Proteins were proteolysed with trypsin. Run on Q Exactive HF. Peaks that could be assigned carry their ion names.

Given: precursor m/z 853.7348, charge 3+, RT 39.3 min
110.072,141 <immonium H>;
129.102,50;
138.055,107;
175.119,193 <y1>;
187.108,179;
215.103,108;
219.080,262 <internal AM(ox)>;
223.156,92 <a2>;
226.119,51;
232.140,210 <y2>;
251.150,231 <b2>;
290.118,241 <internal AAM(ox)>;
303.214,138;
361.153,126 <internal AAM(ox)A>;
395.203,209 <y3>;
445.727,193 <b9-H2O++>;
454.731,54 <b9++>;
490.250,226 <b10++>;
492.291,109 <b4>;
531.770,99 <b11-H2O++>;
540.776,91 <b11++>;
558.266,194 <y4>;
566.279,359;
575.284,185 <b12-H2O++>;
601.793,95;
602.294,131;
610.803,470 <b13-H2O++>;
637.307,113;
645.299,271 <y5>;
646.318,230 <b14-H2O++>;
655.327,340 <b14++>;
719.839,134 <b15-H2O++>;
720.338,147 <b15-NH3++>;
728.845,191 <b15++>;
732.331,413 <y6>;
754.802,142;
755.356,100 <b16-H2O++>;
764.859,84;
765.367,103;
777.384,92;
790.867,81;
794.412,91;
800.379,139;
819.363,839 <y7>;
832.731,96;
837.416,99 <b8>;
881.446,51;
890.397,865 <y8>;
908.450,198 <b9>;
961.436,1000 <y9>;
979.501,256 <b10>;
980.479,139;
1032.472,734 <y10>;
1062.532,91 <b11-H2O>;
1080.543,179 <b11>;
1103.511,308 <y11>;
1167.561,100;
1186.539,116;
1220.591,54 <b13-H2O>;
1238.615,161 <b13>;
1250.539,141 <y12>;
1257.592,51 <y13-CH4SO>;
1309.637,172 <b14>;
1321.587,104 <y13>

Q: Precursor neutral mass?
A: Mass (neutral) 2558.183 Da, computed as (m/z − 1.00728) × 3.

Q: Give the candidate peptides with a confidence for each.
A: HLLQNSGSAATSAAM(ox)AAAASSSYYGR - firm, 99%

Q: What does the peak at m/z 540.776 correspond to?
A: m/z 540.776 is assigned as b11++, that is, the first 11 residues (HLLQNSGSAAT), charge 2+.

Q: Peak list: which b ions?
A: b2, b4, b8, b9, b10, b11, b13, b14 and b15.

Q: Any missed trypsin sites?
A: Missed cleavages: none.